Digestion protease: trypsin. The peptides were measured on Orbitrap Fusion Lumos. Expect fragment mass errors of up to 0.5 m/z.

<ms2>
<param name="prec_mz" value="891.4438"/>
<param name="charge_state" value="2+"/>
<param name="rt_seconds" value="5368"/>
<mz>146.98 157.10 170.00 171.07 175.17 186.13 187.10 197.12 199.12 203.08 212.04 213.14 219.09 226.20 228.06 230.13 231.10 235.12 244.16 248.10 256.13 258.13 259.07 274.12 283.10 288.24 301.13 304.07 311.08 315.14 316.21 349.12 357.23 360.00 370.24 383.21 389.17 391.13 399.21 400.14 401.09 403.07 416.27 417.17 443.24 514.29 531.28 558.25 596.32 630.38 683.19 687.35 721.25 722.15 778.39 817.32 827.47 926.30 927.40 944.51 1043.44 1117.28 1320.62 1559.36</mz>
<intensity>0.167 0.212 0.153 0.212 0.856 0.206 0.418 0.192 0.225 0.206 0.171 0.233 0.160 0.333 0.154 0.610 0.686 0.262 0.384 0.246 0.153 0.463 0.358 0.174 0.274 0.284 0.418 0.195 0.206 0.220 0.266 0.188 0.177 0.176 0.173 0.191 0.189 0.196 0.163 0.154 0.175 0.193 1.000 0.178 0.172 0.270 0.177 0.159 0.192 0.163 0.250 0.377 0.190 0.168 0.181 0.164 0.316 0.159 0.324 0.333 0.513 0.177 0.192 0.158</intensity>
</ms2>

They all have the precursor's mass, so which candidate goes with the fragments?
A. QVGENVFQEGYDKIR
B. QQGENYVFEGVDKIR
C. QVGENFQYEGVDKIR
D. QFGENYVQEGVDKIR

D, QFGENYVQEGVDKIR. Matched b and y fragment ions: 6 for A, 8 for B, 8 for C and 10 for D.

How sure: near certain, 99%
Peak assignments:
175.17 y1
288.24 y2
416.27 y3
531.28 y4
630.38 y5
687.35 y6
944.51 y8
1043.44 y9
1320.62 y11
827.47 y14++
157.10 y1-H2O
399.21 y3-NH3
514.29 y4-NH3
258.13 b2-H2O
315.14 b3-H2O
316.21 b3-NH3
558.25 b5-H2O
721.25 b6-H2O
248.10 a2
417.17 y3 isotope